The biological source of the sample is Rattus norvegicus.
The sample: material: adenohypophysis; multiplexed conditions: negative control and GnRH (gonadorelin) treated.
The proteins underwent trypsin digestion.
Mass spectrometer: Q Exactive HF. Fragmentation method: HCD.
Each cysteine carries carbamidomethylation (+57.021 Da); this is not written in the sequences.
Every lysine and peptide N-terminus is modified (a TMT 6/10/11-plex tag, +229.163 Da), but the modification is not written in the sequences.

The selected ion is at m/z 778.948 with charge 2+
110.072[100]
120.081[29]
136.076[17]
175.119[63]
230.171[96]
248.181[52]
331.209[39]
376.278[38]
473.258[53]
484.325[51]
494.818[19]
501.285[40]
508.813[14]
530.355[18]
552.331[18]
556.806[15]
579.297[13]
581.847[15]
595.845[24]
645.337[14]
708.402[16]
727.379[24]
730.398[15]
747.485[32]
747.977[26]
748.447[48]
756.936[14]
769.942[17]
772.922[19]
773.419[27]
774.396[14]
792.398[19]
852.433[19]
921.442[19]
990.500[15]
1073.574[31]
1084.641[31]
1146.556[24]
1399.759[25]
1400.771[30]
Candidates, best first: {"GADSGLLTEPVIR": 0.90}
PTMs: only the fixed ones; Explained intensity: 30%; Bonds covered: 4 of 12; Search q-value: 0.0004
Marked peaks: 175.119 [y1], 230.171 [whole tag], 473.258 [b3], 484.325 [y4], 730.398 [b6], 769.942 [prec-18^2], 1073.574 [b9], 1084.641 [y10]